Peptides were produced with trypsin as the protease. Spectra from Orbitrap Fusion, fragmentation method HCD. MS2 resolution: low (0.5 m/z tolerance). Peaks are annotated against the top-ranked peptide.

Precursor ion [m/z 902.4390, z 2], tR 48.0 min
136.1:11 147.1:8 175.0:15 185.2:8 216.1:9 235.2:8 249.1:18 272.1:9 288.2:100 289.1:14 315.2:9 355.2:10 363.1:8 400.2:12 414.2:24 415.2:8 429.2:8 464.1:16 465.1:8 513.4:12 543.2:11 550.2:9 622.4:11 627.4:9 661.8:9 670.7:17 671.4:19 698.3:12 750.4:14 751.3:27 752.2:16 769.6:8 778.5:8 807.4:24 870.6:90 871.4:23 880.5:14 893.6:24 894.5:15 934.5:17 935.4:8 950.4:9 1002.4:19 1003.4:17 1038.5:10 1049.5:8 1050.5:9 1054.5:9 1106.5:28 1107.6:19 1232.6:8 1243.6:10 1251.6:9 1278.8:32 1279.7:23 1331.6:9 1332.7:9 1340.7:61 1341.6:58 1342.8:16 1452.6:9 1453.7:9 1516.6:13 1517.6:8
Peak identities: {"175.0": "y1 +R", "288.2": "y2 +L", "550.2": "y4 +FD", "750.4": "y6 +TV", "934.5": "y8 +AI", "1049.5": "y9 +D", "1106.5": "y10 +G", "1243.6": "y11 +H", "622.4": "y11(2+)", "1340.7": "y12 +P", "778.5": "y14(2+) +NT", "249.1": "b2 +TM(+15.99)", "363.1": "b3 +N", "464.1": "b4 +T", "698.3": "b6 +PH", "1054.5": "b10", "1516.6": "b14", "769.6": "y14-H2O(2+)", "543.2": "b5-H2O", "893.6": "precursor-H2O(2+)", "935.4": "y8 isotope", "1107.6": "y10 isotope", "1341.6": "y12 isotope", "1517.6": "b14 isotope"}
Putative peptide: TM(+15.99)NTPHGDAITVFDLR 99%
Mass error: +0.7 ppm
Observed mass: 1802.863 Da